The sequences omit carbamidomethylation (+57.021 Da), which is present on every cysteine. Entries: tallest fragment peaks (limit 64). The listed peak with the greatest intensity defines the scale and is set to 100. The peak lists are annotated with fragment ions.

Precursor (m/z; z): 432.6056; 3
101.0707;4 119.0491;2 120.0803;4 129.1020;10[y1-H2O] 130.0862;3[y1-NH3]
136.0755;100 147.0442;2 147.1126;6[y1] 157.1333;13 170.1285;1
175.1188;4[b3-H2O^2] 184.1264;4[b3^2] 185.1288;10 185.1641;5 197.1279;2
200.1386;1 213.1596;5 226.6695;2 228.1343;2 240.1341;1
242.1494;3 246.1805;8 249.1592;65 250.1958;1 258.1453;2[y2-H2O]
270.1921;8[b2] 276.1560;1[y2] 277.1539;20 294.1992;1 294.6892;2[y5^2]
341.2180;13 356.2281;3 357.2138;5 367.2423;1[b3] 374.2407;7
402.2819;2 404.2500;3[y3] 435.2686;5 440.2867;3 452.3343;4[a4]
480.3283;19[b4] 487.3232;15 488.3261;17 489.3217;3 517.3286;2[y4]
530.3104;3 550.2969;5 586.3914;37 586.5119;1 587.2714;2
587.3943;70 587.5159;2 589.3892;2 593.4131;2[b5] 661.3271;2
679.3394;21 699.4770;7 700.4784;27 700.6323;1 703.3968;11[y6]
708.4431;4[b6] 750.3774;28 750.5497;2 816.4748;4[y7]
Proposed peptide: RLPILDAIKEK
Reliability: 90%
Lower-ranked matches: nothing close
Elemental formula: C59H106N16O16
Monoisotopic mass: 1294.7973 Da
Precursor error: -1.8 ppm
Intensity explained: 15%
Bonds covered: 9 of 10
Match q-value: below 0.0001
Looks chimeric with: IAEDFLR, 2+, precursor 432.23. Ions: b2 185.1288, y3 435.2686, y4 550.2969, y5 679.3394, y6 750.3774

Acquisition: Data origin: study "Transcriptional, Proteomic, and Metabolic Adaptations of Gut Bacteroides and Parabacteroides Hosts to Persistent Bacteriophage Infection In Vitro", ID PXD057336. Proteins were cut into peptides with trypsin. Run on Orbitrap Exploris 480, fragmented with HCD.